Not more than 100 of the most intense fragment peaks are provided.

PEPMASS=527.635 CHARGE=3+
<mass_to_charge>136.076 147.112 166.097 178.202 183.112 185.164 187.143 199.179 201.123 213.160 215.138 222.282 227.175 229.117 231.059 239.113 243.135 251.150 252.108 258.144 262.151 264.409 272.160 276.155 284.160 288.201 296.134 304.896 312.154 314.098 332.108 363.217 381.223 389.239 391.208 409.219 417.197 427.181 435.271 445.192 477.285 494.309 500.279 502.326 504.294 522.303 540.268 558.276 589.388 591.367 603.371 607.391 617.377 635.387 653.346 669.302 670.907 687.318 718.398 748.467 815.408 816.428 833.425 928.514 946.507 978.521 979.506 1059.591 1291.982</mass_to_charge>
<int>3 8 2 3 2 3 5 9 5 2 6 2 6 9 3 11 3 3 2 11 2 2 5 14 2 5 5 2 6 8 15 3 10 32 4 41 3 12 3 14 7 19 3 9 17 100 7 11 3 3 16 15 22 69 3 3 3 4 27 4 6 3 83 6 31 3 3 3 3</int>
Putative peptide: HTGLLLLDDTILEK [0.99]
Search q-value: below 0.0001
Protein match: Prephenate dehydrogenase [NADP(+)] (TYR1, P20049)
Position in protein: 290-303
Measured neutral mass: 1579.883 Da
Fragment assignments: 147.112 [y1] | 187.143 [int. TI-28] | 199.179 [int. LL-28] | 201.123 [int. LD-28] | 215.138 [int. TI] | 227.175 [int. LL] | 229.117 [int. LD] | 231.059 [int. DD] | 239.113 [b2] | 243.135 [int. LE] | 258.144 [y2-18] | 272.160 [int. TGL] | 276.155 [y2] | 296.134 [b3] | 314.098 [int. DDT-18] | 332.108 [int. DDT] | 381.223 [a4] | 389.239 [y3] | 391.208 [b4-18] | 409.219 [b4] | 445.192 [int. LDDT] | 494.309 [a5] | 502.326 [y4] | 504.294 [b5-18] | 522.303 [b5] | 603.371 [y5] | 607.391 [a6] | 617.377 [b6-18] | 635.387 [b6] | 718.398 [y6] | 748.467 [b7] | 815.408 [y7-18] | 833.425 [y7] | 946.507 [y8] | 978.521 [b9] | 1059.591 [y9]

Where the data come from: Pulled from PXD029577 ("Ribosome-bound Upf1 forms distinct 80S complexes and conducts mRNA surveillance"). The biological source of the sample is Saccharomyces cerevisiae. The study asks when and how the nonsense-mediated mRNA decay factors Upf1, Upf2 and Upf3 associate with ribosomes in yeast. FLAG-tagged wild-type and mutant Upf proteins were immunopurified with their bound ribosomes, and the input and immunopurified ribosome fractions were analysed by mass spectrometry. Biological triplicates of each strain were measured in technical triplicate. The sample: method: Orbitrap Fusion Lumos, C-terminal FLAG tag dataset. The sample was digested using trypsin.